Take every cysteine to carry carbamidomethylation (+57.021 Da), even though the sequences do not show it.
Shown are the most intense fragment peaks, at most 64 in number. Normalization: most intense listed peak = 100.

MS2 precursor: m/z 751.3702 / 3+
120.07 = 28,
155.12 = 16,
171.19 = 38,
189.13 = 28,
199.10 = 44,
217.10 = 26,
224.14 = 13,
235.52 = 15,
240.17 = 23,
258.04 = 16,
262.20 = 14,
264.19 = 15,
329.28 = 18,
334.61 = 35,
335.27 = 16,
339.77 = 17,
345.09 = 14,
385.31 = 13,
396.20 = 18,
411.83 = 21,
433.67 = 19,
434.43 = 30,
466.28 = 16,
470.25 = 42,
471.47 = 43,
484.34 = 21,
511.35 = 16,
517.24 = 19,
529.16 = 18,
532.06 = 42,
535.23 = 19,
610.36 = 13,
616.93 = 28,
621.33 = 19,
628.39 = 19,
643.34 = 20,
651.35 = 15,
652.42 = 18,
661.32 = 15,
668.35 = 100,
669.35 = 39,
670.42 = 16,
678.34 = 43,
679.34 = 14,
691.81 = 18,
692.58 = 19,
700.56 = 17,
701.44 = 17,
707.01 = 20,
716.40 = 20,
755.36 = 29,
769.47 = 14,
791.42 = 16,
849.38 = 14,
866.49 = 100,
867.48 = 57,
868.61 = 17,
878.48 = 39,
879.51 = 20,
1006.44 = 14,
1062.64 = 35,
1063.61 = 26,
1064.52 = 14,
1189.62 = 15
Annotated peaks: {"470.25": "y4", "668.35": "y6 +PT", "334.61": "y6++", "769.47": "y7 +T", "385.31": "y7++", "866.49": "y8 +P", "1189.62": "y11 +AAT[Phospho]", "692.58": "y13++ +PP", "329.28": "b4", "529.16": "b6 +EA", "628.39": "b7 +V", "532.06": "b12++", "651.35": "y6-NH3", "240.17": "b3-H2O", "610.36": "b7-H2O", "258.04": "b3 or y2-H2O", "849.38": "y8-NH3 or y18-H3PO4++", "669.35": "y6 isotope", "867.48": "y8 isotope"}
Best match: GSLAEAVGSPPPAAT[Phospho]PTPTPPTR
Est. probability: 70%
Next best: GSLAEAVGS[Phospho]PPPAATPTPTPPTR, 30%
From protein: Epsin-1 (EPN1, Q9Y6I3); Position in protein: 446-468

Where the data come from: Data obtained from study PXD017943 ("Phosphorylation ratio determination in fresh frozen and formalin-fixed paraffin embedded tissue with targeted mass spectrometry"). This sample is of Homo sapiens origin. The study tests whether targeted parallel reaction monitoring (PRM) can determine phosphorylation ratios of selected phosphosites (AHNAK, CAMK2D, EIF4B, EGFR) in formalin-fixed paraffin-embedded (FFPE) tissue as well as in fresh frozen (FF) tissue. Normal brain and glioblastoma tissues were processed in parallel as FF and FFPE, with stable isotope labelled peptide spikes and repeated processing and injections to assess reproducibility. Mass spectrometer used: Orbitrap Fusion Lumos. Fragment m/z values are accurate only to about 0.5.